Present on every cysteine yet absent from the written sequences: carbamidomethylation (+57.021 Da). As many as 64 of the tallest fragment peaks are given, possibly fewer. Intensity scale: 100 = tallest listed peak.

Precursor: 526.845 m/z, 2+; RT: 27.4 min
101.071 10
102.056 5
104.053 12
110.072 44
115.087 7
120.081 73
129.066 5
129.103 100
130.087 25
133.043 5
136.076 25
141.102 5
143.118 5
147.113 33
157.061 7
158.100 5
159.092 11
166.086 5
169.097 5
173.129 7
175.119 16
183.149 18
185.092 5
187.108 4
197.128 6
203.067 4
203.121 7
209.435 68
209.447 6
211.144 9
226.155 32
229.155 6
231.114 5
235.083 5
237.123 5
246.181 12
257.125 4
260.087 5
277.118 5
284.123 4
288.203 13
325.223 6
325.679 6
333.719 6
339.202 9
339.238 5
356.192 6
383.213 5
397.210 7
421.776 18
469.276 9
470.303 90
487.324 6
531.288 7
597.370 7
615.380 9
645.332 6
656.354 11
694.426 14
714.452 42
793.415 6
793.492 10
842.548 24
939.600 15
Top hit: IPKVQQLVK
Conf.: firm, 99%
Other candidates: none
Molecular formula: C49H89N13O12; Calculated monoisotopic mass: 1051.6754 Da; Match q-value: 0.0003
Annotated peaks: 101.071 imm Q, 129.103 y1-H2O, 130.087 y1-NH3, 147.113 y1, 183.149 a2, 211.144 b2, 229.155 y2-NH3, 246.181 y2, 325.223 int PKV, 339.202 b6-NH3 2+, 339.238 b3, 356.192 int VQQ, 421.776 y7 2+, 469.276 int VQQL, 470.303 y8 2+, 487.324 y4, 615.380 y5, 694.426 b6, 714.452 y6, 842.548 y7, 939.600 y8

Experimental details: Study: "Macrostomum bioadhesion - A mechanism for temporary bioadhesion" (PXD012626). The sample under study is from Macrostomum lignano. The sample: strain: DV1. Proteins were digested with trypsin. Fragmentation: HCD; instrument: Q Exactive.